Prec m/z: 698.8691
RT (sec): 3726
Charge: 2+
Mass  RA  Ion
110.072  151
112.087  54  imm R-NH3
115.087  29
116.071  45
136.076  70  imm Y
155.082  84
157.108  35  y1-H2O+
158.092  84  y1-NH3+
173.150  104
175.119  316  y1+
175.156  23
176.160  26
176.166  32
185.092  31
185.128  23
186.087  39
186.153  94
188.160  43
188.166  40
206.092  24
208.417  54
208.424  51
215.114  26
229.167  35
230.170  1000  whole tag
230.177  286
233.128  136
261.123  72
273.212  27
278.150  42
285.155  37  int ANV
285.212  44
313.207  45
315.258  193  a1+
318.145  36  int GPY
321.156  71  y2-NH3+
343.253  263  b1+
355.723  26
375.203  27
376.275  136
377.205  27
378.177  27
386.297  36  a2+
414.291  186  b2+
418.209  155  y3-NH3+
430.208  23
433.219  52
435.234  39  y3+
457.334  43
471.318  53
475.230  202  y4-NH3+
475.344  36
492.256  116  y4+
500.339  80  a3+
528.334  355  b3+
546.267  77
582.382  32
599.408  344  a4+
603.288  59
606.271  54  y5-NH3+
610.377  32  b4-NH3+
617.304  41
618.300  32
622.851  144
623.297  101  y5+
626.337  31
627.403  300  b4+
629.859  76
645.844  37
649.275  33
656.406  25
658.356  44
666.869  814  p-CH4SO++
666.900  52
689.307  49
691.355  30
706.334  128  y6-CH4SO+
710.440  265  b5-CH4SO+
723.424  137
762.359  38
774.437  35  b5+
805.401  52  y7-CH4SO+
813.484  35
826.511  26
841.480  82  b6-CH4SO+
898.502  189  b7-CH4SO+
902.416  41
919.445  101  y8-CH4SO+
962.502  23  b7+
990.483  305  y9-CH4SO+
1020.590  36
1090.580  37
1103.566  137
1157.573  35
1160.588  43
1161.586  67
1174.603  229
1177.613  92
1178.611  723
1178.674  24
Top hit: (tmt)-LANVM(ox)MGPYR (99%)
Modifications: a TMT 6/10/11-plex tag on the N-terminus and oxidation on M5; Precursor mass error: +2.2 ppm; Cleavages seen: 8 of 9; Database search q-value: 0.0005; Protein: Vinculin (VCL, P18206); Species: Homo sapiens; Precursor neutral mass: 1395.724 Da

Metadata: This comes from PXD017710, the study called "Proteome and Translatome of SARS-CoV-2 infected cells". The sample was prepared from Homo sapiens. Sample details: run type: fraction series; material: cells; fraction: 7. Proteolysis was carried out with trypsin. Peptides were fragmented with HCD and the spectra were recorded on Q Exactive HF.